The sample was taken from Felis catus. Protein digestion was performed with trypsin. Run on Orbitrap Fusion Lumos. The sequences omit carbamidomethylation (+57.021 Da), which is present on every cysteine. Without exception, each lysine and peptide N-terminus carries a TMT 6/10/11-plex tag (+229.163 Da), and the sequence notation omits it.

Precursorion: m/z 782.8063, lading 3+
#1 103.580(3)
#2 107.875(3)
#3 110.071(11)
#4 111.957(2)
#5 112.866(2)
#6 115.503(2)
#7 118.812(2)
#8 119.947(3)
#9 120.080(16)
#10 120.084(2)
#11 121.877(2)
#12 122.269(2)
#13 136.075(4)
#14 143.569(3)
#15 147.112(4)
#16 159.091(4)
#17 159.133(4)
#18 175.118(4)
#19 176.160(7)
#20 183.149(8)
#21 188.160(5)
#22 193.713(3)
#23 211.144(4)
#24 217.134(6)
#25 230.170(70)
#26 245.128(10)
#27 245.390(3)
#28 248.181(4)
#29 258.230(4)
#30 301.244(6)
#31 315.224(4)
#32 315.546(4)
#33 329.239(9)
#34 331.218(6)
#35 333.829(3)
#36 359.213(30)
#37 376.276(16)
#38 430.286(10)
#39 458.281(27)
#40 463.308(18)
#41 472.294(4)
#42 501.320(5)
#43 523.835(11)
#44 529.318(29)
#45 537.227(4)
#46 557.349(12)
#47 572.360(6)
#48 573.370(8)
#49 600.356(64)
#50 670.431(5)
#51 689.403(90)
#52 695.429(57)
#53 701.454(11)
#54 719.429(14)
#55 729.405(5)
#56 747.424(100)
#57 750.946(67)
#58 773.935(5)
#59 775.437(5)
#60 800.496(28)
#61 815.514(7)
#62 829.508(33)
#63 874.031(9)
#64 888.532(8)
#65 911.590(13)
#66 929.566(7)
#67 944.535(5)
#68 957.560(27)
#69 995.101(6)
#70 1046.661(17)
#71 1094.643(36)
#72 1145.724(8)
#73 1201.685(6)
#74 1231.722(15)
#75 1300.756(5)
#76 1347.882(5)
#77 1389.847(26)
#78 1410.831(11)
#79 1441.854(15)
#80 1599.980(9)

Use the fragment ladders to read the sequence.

Precursor neutral mass is 2345.397 Da (m/z 782.8063, charge state 3+).

y series read C-terminus first; origin at water plus a proton (19.018):
y1 376.276: +357.258 = K(+229.16)
y2 463.308: +87.032 = S
y4 689.403: +226.095 = possibly E + P (order not shown)
y5 1046.661: +357.258 = K(+229.16)
y6 1145.724: +99.063 = V
y8 1389.847: +244.123 = possibly F + P, or L/I + M (order not shown)
y10 1599.980: +210.133 = possibly L/I + P (order not shown)
Between the last y ion and the whole peptide (MH+): 746.42 = a gap, not read here

b series, reading in from the N-terminus, initial value a proton (1.007):
b1 359.213: +358.206 = E with the terminal +229.16
b2 458.281: +99.068 = V
b3 529.318: +71.037 = A
b4 600.356: +71.038 = A
b5 747.424: +147.068 = F
b7 957.560: +210.136 = possibly L/I + P (order not shown)
b9 1201.685: +244.125 = possibly F + P, or L/I + M (order not shown)
b10 1300.756: +99.071 = V

Reading, N- to C-terminus: EVAAF[210.136][244.125]VK[226.095]SK (unresolved stretches are given as masses).

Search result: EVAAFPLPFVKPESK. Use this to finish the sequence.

PL accounts for the 210.136 gap (calc. 210.137).
PF accounts for the 244.125 gap (calc. 244.121).
PE accounts for the 226.095 gap (calc. 226.095).
Calculated mass 2345.397 Da; observed 2345.397 Da.

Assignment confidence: very high, 99%
Fragment assignments:
ion	m/z
imm. F	120.080
internal PL-CO	183.149
internal PL	211.144
internal FP-CO	217.134
cleaved tag	230.170
internal FP	245.128
a1	331.218
b1	359.213
y1	376.276
a2	430.286
b2	458.281
y2	463.308
a3	501.320
y5 2+	523.835
b3	529.318
a4	572.360
y6 2+	573.370
b4	600.356
y4	689.403
y8 2+	695.429
internal PFVK	701.454
a5	719.429
b5	747.424
y10 2+	800.496
b11 2+	829.508
y11 2+	874.031
internal PLPFVK	911.590
a7	929.566
b7	957.560
y5	1046.661
y6	1145.724
b9	1201.685
b10	1300.756
y8	1389.847
y10	1599.980